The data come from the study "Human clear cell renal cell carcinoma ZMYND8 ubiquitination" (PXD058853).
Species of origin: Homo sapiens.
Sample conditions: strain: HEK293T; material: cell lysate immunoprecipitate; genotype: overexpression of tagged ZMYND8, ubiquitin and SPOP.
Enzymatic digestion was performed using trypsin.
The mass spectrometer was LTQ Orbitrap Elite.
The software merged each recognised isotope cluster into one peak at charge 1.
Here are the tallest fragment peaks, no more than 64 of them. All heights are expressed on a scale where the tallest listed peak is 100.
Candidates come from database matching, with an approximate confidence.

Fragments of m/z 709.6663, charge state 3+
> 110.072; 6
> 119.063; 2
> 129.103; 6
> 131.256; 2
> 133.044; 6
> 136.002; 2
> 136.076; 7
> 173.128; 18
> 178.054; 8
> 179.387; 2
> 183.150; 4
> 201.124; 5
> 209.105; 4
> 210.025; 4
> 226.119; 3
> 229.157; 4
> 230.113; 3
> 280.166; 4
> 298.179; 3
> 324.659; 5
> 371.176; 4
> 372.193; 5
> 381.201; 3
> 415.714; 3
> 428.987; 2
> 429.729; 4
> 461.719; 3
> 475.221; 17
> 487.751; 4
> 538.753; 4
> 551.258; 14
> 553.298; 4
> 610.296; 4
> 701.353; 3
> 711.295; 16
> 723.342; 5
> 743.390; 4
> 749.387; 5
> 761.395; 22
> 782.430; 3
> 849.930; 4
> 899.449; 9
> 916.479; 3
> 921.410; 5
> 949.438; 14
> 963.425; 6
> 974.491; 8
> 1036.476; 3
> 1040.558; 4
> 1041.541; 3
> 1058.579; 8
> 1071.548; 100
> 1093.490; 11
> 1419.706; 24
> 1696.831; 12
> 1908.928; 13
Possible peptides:
#1 HGSPTAPIC[+57.0215]LGSPEFTDQGR, strong, 90%
Modifications: carbamidomethylation on C9 | Chemical formula: C90H139N27O31S | Monoisotopic mass: 2125.9851 Da | Protein match: Pleckstrin homology domain-containing family A member 7 (PLEKHA7, Q6IQ23) | Location: 534-553 | Measured neutral mass: 2125.977 Da | Residues whose order the peaks leave open: H1-A6, C9-L10, P13-E14, F15-T16, D17-R20
Identified fragments: 110.072 immonium H | 133.044 immonium C(cam) | 324.659 b7²⁺ | 371.176 PIC[+57.0215] internal | 372.193 b8-H2O²⁺ | 381.201 b8²⁺ | 475.221 y4 | 551.258 b6 | 723.342 y6 | 743.390 b8-H2O | 761.395 b8 | 949.438 y8 | 1036.476 y9 | 1093.490 y10